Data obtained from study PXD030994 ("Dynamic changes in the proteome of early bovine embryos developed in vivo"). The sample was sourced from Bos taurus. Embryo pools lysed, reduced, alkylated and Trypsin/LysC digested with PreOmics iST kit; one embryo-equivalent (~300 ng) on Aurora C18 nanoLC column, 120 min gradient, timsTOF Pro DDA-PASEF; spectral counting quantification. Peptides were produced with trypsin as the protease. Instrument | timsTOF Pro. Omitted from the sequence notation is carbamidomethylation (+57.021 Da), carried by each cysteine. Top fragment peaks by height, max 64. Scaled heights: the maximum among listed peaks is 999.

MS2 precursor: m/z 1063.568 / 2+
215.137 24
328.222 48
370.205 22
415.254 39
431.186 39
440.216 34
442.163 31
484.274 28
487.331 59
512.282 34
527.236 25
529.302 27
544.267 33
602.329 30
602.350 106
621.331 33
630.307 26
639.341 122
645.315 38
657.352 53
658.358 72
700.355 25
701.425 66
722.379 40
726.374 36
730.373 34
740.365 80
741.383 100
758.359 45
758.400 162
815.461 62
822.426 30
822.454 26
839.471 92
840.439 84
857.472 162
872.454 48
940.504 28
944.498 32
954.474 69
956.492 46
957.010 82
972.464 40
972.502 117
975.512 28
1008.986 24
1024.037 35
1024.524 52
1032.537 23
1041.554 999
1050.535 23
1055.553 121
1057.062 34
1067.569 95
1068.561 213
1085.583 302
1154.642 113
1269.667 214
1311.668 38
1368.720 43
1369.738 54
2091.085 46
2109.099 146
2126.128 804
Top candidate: TILSNQTVDIPENVDINLK (confident, 99%)
Mods: none
Explained intensity: 76%
Backbone bonds with an ion: 14 of 18
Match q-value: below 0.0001
Peak annotations: 487.331 [y4], 602.350 [y5], 701.425 [y6], 815.461 [y7], 944.498 [y8], 1041.554 [y9], 1154.642 [y10], 1269.667 [y11], 1368.720 [y12], 956.492 [y17²⁺], 215.137 [b2], 328.222 [b3], 415.254 [b4], 529.302 [b5], 657.352 [b6], 758.400 [b7], 857.472 [b8], 972.502 [b9], 1085.583 [b10], 1311.668 [b12], 1024.524 [y9-NH3], 512.282 [y9-H2O²⁺], 639.341 [b6-H2O], 741.383 [b7-NH3], 839.471 [b8-H2O], 840.439 [b8-NH3], 954.474 [b9-H2O], 1067.569 [b10-H2O], 1068.561 [b10-NH3], 2126.128 [precursor], 431.186 [int. SNQT], 440.216 [int. PENV]